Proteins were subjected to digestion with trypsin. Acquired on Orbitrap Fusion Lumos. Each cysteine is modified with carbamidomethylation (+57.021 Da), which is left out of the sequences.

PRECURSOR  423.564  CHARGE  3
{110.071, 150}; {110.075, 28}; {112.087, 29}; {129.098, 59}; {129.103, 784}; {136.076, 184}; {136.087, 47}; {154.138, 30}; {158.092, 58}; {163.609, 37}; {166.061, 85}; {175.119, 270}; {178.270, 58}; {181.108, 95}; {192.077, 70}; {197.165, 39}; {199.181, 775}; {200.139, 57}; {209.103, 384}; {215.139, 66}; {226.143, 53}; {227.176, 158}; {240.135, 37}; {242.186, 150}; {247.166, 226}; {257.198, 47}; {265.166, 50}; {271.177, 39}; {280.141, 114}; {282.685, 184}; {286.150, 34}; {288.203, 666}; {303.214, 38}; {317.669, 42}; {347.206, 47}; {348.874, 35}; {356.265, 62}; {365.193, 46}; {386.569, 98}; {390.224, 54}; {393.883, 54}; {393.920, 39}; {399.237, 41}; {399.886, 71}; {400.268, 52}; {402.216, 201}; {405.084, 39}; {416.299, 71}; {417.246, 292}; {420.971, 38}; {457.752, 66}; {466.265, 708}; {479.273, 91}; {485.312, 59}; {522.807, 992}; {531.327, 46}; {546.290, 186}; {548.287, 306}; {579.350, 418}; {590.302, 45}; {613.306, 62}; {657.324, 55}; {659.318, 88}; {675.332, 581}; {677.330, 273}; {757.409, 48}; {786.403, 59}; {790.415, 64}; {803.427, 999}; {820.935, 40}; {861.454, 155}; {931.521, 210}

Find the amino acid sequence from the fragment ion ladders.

Precursor at m/z 423.564 and 3+, hence neutral mass 1267.670 Da.

Take water plus a proton (19.018) as the start and read the y series from the C-terminus:
y1 175.119: +156.101 = R
y2 288.203: +113.084 = L/I
y3 417.246: +129.043 = E
y4 548.287: +131.041 = M
y5 677.330: +129.043 = E
y6 790.415: +113.085 = L/I
y7 861.454: +71.039 = A
Gap from the last y ion to MH+: 407.22 = an unread stretch

Here is the b series, read from the N-terminus and starting from a proton (1.007):
b2 209.103: +208.096 = a gap (could be A + H, in either order)
b3 280.141: +71.038 = A
b5 479.273: +199.132 = a gap (could be A + K, in either order)

The complement of y 861.454 lies 128.09 from b 280.141: K

That gives [gap 208.096]AKALEMELR; these steps do not settle the rest. Any L could be I.

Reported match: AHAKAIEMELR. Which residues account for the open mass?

The gap of 208.096 is AH, calculated 208.096.
The whole peptide comes to 1267.671 Da, against 1267.670 measured.

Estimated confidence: 0.99
Matched peaks: 175.119 y1+, 288.203 y2+, 417.246 y3+, 548.287 y4+, 677.330 y5+, 790.415 y6+, 861.454 y7+, 399.886 y10+++, 209.103 b2+, 280.141 b3+, 479.273 b5+, 158.092 y1-NH3+, 271.177 y2-NH3+, 399.237 y3-H2O+, 659.318 y5-H2O+, 390.224 b4-H2O+, 181.108 a2+, 110.071 imm(H), 112.087 imm(R-NH3)